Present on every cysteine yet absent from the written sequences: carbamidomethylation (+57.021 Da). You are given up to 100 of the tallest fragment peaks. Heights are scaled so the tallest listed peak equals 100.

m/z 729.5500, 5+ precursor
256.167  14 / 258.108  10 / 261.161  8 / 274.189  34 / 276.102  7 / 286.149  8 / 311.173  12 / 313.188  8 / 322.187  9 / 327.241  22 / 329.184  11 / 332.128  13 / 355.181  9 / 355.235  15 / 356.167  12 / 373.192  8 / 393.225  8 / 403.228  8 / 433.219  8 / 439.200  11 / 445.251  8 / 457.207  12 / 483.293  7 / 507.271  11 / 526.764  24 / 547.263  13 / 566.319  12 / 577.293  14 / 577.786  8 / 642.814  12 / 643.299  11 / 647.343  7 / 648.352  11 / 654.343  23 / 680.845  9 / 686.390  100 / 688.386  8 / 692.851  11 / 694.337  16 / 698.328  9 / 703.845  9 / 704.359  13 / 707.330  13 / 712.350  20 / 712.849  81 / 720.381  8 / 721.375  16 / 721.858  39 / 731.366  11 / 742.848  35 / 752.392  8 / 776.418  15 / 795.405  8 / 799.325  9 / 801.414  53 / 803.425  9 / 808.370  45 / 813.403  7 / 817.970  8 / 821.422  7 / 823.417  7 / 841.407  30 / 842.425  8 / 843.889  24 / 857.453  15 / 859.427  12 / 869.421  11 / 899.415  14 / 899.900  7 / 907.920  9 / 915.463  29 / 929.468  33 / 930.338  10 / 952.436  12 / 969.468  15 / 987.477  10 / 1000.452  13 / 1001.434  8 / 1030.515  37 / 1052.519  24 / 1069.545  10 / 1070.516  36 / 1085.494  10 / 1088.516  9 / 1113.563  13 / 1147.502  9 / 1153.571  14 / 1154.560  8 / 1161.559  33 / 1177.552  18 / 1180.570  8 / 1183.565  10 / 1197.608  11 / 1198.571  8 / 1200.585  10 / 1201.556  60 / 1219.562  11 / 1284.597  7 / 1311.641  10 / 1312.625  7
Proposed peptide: VAAIQSIFISHPTGEMM(+15.99)QAMAEMTHNDPSVEVR, 50%; alternatively VAAIQSIFISHPTGEM(+15.99)MQAMAEMTHNDPSVEVR, 45%
Neutral mass: 3642.714 Da
Interpreted peaks (best match): {"int(AAI)": 256.167, "y2": 274.189, "int(IQS-H2O)": 311.173, "int(AIQ)": 313.188, "a4": 327.241, "int(IQS)": 329.184, "int(MAE)": 332.128, "b4": 355.235, "y3": 403.228, "b5": 483.293, "y9^2+": 526.764, "y10^2+": 577.293, "y11^2+": 642.814, "y6": 686.390, "y12-H2O^2+": 698.328, "y12^2+": 707.330, "y13^2+": 742.848, "b15^2+": 776.418, "y7": 801.414, "y14^2+": 808.370, "y15^2+": 843.889, "y16-NH3^2+": 899.415, "y16^2+": 907.920, "y8": 915.463, "y9": 1052.519, "y10": 1153.571, "b22^2+": 1180.570, "y11": 1284.597}

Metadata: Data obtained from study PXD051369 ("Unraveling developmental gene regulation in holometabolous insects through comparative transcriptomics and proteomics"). The sample under study is from Bombyx mori. Sample details: material: whole animal; time: egg, freshly laid (white); stage: egg. Protein cleavage by trypsin. Setup: Orbitrap Exploris 480, HCD.